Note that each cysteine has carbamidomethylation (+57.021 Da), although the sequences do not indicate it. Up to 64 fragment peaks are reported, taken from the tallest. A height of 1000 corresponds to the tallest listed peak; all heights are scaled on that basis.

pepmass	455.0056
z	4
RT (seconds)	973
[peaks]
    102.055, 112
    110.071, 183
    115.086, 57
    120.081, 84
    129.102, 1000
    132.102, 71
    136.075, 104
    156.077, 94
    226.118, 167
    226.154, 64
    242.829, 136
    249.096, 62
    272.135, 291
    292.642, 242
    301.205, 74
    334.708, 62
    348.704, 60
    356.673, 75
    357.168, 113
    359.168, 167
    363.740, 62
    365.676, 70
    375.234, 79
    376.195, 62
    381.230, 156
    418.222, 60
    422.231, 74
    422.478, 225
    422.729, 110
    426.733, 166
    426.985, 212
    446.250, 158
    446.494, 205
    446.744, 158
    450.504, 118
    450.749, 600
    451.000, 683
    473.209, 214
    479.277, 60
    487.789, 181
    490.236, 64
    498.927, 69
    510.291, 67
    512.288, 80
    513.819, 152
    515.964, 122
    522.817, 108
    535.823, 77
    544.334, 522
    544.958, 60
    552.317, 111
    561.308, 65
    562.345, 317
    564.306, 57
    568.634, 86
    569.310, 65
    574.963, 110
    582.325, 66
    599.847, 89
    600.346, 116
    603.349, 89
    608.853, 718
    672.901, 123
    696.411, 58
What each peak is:
* 102.06 = E immonium
* 132.10 = y1
* 272.14 = b2
* 292.64 = b5-NH3^2
* 356.67 = b6-H2O^2
* 357.17 = b6-NH3^2
* 359.17 = b3
* 365.68 = b6^2
* 450.50 = p-H2O^4
* 450.75 = p-NH3^4
* 451.00 = p-NH3^4 13C
* 473.21 = b4
* 479.28 = y8-NH3^2
* 487.79 = y8^2
* 515.96 = y13^3
* 535.82 = y9-NH3^2
* 544.33 = y9^2
* 599.85 = y10-H2O^2
* 600.35 = y10-NH3^2
* 603.35 = y5
* 608.85 = y10^2
* 672.90 = y11^2
Candidate peptides:
- RDSNKEIRSKSVREL (99%)
Modified residues: none; Chemical formula: C74H133N27O26; Error: +1.0 ppm; Intensity explained: 47%; Bonds covered: 8 of 14; Source protein: Inositol 1,4,5-trisphosphate-gated calcium channel ITPR1 (ITPR1, Q14643); Protein's organism: Homo sapiens; Precursor neutral mass: 1815.993 Da

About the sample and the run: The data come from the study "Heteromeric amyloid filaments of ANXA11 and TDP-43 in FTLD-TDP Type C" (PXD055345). The sample was prepared from Homo sapiens. Sarkosyl-insoluble filaments were extracted from cortex of individuals with FTLD-TDP Type C and analysed by chymotryptic peptide mass spectrometry. The aim was to identify the proteins that make up the filaments, including ANXA11 together with TDP-43. Runs are STAGE-tip peptide fractions from two individuals. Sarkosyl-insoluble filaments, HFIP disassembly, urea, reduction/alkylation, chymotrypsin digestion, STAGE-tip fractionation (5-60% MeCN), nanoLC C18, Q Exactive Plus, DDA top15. Recorded for this sample: material: prefrontal cortex, sarkosyl-insoluble filament extract; clinical group: FTLD-TDP type C; extract: sarkosyl-insoluble, chymotrypsin digest; fraction: 2. Digestion of the proteins employed chymotrypsin. Instrument = Q Exactive Plus; fragmentation = HCD.